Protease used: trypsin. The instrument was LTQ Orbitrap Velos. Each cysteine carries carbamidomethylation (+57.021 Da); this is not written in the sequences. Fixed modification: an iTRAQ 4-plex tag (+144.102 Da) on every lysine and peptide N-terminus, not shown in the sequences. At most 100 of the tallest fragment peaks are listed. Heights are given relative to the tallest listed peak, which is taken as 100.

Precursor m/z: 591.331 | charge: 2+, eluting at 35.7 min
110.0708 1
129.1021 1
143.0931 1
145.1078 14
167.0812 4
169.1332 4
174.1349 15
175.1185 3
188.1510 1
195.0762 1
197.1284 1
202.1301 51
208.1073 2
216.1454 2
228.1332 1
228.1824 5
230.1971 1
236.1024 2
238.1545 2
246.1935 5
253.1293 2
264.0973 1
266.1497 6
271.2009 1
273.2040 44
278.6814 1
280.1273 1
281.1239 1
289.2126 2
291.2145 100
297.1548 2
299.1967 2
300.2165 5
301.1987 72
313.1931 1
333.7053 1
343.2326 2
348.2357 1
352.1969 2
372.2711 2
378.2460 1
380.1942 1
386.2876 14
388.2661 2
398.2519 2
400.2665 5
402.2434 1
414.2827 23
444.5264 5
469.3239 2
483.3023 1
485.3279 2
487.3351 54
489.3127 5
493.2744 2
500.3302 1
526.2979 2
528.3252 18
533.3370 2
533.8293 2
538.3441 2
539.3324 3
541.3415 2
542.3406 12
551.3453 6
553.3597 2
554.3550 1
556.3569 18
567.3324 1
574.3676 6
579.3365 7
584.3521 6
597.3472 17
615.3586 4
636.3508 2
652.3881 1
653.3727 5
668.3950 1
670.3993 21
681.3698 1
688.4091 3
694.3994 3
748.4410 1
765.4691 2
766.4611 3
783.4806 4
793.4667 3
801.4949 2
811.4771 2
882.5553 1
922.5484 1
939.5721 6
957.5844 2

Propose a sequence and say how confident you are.
GVLNS[Phospho]PVK, probability 0.99

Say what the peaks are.
intact tag: 145.11
int(PV-CO): 169.13
a1: 174.13
int(PV): 197.13
b1: 202.13
int(LN): 228.13
a2: 273.20
y4-H3PO4(2+): 278.68
y1: 291.21
b2: 301.20
y2-H2O: 372.27
a3: 386.29
b3: 414.28
y3-H2O: 469.32
y3: 487.34
a4: 500.33
b4: 528.33
prec-H3PO4(2+): 542.34
y4-H3PO4: 556.36
b5-H3PO4: 597.35
y5-H3PO4: 670.40
b6-H3PO4: 694.40
y6-H3PO4: 783.48
b7-H3PO4: 793.47
y7-H3PO4: 882.56

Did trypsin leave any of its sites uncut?
It has none.

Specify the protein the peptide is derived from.
Protein transport protein Sec24C (SEC24C, P53992), residues 858 to 865.

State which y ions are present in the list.
y1 and y3.

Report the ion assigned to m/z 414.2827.
The signal at m/z 414.2827 is annotated b3: the first 3 residues (GVL), charge 1+.